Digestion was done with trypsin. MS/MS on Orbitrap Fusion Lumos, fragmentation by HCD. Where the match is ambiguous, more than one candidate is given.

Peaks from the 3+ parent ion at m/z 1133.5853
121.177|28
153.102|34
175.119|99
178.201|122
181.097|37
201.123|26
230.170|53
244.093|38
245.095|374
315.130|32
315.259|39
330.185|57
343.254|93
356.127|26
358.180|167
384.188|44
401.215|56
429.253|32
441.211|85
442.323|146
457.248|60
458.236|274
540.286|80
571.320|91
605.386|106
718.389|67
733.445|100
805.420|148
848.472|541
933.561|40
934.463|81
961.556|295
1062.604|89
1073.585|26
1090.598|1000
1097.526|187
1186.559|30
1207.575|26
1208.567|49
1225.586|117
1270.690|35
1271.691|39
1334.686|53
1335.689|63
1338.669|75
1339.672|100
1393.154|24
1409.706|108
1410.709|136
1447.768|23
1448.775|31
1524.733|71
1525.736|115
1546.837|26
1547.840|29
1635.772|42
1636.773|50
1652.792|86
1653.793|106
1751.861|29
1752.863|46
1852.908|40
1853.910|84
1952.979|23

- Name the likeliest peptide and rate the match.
  [TMT6plex]-IVYQDIEPM[Oxidation]IVTVQDALQYESFIGPER (confidence 99%)

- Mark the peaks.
  y1 175.119
int VT 201.123
whole tag 230.170
int QD 244.093
int PM[Oxidation] 245.095
int QDA 315.130
a1 315.259
b1 343.254
int PM[Oxidation]I 358.180
y3-NH3 384.188
y3 401.215
y4-NH3 441.211
b2 442.323
int PM[Oxidation]IV 457.248
y4 458.236
y5 571.320
b3 605.386
y6 718.389
b4 733.445
y7 805.420
b5 848.472
a6 933.561
y8 934.463
b6 961.556
a7 1062.604
b7 1090.598
y9 1097.526
y10-H2O 1207.575
y10-NH3 1208.567
y10 1225.586
b9-CH4SO 1270.690
b9-CH4SO M+1 1271.691
b9 1334.686
b9 M+1 1335.689
y11 1338.669
y11 M+1 1339.672
y12 1409.706
y12 M+1 1410.709
b10 1447.768
b10 M+1 1448.775
y13 1524.733
y13 M+1 1525.736
b11 1546.837
b11 M+1 1547.840
y14-NH3 1635.772
y14-NH3 M+1 1636.773
y14 1652.792
y14 M+1 1653.793
y15 1751.861
y15 M+1 1752.863
y16 1852.908
y16 M+1 1853.910

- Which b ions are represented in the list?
  b1, b2, b3, b4, b5, b6, b7, b9, b10 and b11.